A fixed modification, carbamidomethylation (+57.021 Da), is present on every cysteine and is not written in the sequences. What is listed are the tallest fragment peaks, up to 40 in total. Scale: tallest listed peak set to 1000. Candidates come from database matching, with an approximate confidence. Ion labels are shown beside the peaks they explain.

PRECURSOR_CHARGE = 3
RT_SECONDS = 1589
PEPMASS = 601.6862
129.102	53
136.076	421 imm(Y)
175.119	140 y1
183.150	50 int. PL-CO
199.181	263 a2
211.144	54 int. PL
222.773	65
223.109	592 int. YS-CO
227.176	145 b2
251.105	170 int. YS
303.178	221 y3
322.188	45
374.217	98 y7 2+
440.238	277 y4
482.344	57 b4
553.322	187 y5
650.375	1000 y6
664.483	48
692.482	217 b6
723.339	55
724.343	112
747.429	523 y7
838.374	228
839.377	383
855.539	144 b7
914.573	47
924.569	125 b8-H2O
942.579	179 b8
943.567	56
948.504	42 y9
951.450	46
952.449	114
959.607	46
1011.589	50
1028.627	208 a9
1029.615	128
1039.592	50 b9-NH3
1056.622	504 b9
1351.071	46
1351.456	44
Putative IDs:
1. ILVRPLYSNPPIHGAR	99%
Modified residues: none | Molecular formula: C83H135N25O20 | Theoretical neutral mass: 1802.0315 Da | Matched intensity: 78% | Residues whose order the peaks leave open: V3-R4, P5-L6, G14-A15

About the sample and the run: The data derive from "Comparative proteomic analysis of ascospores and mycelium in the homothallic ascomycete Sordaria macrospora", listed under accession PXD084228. The sample was prepared from Sordaria macrospora. Conditions of this sample: genotype: wild type; medium: SWG medium. Protease used: trypsin. Instrument: Q Exactive HF (fragmentation by HCD).